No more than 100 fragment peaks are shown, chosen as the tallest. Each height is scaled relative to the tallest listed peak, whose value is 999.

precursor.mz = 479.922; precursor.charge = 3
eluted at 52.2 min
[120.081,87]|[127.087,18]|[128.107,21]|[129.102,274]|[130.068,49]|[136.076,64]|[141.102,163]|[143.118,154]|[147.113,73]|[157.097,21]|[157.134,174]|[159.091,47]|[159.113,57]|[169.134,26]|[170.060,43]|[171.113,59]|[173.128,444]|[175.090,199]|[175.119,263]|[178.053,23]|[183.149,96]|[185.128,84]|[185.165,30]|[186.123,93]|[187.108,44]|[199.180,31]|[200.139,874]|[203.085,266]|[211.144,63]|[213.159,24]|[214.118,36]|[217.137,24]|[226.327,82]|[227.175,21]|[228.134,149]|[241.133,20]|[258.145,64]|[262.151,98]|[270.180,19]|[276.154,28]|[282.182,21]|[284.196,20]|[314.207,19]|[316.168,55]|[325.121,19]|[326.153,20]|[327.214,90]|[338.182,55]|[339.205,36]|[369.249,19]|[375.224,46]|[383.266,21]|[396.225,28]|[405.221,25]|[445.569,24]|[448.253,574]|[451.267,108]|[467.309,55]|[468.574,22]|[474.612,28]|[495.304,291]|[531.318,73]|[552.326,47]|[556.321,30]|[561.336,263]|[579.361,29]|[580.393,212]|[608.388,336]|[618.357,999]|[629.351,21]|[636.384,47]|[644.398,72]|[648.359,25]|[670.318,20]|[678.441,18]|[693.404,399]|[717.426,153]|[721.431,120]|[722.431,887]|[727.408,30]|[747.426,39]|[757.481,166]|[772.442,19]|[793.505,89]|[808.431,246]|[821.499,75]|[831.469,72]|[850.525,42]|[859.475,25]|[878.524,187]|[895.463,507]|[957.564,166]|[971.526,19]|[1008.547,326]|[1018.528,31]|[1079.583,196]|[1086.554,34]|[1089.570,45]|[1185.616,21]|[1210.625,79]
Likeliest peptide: NIMALSDGGKLYR
Estimated probability: 99%
Mods: none
Elemental formula: C62H104N18O19S
Bond coverage: 11 of 12
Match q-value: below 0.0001
Neutral mass: 1436.744 Da
Peak annotations: 136.076 is Y immonium; 175.119 is y1; 200.139 is a2; 228.134 is b2; 316.168 is internal IMA; 338.182 is y2; 451.267 is y3; 579.361 is y4; 636.384 is y5; 693.404 is y6; 808.431 is y7; 895.463 is y8; 1008.547 is y9; 1079.583 is y10; 1210.625 is y11
Likely interfering peptide: TVLLGVVEK/2 at m/z 479.30, with 147.113 is y1; 276.154 is y2; 314.207 is b3; 375.224 is y3; 644.398 is y6; 757.481 is y7

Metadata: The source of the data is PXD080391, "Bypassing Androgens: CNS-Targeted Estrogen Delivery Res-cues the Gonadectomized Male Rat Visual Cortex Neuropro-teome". organism=Rattus norvegicus. Recorded for this sample: strain: Brown Norway; material: visual cortex; treatment: orchiectomy. Enzyme used for proteolysis: trypsin. MS used: Orbitrap Exploris 480.